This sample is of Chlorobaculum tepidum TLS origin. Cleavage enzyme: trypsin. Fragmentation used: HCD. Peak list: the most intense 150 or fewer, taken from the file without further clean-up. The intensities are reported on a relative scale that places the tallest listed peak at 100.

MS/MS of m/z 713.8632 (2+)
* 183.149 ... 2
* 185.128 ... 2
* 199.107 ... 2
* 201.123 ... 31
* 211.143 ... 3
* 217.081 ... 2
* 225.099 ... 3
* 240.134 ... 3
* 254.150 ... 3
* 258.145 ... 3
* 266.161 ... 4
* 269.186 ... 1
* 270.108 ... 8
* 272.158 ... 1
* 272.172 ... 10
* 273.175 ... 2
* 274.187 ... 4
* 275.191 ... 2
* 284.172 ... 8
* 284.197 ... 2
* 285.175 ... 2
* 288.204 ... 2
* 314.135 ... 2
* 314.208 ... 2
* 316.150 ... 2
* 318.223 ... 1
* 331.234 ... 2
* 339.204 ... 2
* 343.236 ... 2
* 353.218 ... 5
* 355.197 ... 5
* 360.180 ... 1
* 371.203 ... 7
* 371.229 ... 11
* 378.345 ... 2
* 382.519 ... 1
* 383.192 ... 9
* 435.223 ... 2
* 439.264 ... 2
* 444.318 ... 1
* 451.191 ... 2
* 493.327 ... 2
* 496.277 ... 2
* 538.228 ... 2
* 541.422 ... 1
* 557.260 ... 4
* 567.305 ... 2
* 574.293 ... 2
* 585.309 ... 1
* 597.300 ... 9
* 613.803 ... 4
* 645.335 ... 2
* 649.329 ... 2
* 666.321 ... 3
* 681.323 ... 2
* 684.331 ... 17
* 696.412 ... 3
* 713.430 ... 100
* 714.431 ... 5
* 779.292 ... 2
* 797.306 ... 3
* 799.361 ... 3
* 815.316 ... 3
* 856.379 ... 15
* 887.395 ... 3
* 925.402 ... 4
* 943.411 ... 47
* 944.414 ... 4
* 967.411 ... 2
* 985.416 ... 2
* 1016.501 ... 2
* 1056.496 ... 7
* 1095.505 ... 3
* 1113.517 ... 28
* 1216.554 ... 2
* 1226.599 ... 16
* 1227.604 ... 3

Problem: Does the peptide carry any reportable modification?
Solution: None to report.

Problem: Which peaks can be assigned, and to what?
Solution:
mz,ion
284.172,y2
371.203,y3
597.300,y5
684.331,y6
799.361,y7
856.379,y8
943.411,y9
1056.496,y10
1113.517,y11
557.260,y11++
1226.599,y12
613.803,y12++
201.123,b2
314.208,b3
371.229,b4
266.161,y2-H2O
666.321,y6-H2O
925.402,y9-H2O
1095.505,y11-H2O
353.218,b4-H2O
343.236,a4
217.081,int ES
225.099,int SH
240.134,int GIS-H2O
258.145,int GIS
284.197,int IGI
314.135,int SPE
451.191,int PESH
285.175,y2 M+1
944.414,y9 M+1
1227.604,y12 M+1

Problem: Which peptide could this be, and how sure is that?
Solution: TVIGISGDSPESHK
Posterior probability: 99%
Other contenders: none close

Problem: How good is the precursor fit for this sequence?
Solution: Error in ppm: +1.3 (calculated m/z 713.8623).

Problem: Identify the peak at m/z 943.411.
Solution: The peak at m/z 943.411 comes from y9, that is, the last 9 residues (SGDSPESHK), charge 1+.

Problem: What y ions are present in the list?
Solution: y2, y3, y5, y6, y7, y8, y9, y10, y11 and y12.